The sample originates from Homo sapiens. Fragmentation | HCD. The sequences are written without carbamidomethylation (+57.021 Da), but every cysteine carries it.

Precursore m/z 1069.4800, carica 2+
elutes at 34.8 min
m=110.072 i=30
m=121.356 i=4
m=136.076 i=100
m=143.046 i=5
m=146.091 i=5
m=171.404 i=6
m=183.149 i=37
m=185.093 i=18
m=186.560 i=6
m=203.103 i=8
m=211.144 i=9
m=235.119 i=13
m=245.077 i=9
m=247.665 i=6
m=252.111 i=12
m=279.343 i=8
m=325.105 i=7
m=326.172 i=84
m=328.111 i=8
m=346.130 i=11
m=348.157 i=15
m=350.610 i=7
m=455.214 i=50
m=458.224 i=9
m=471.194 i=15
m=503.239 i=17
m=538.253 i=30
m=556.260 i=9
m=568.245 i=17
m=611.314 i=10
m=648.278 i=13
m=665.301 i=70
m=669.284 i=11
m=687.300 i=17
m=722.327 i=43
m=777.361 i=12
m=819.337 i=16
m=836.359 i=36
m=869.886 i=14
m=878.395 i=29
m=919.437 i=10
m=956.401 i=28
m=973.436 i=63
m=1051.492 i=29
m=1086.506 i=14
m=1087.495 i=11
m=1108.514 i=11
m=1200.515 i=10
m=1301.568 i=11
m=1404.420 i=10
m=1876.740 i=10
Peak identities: 471.194: y4, 568.245: y5, 665.301: y6, 722.327: y7, 836.359: y8, 973.436: y9, 1086.506: y10, 203.103: b2, 648.278: y6-NH3, 819.337: y8-NH3, 956.401: y9-NH3, 1200.515: y11-NH3, 1301.568: y12-NH3, 878.395: y16-NH3 2+, 185.093: b2-H2O, 348.157: b3-H2O, 777.361: b14-NH3 2+, 183.149: internal PI-CO, 211.144: internal PI, 235.119: internal PH, 245.077: internal DE, 252.111: internal HN, 326.172: internal PID, 455.214: internal PIDE, 556.260: internal PIDET, 687.300: internal PIDETM, 110.072: Imm-H, 136.076: Imm-Y
Possible peptides: {"TTYPIDETMIHNGPPHNSN": "90%"}
Modified residues: none | Theoretical neutral mass: 2136.9535 Da | Mass error: -3.7 ppm | Cleavages seen: 8 of 18 | Neutral mass: 2136.945 Da | Order not shown by the fragments: Y3-M9, H16-N19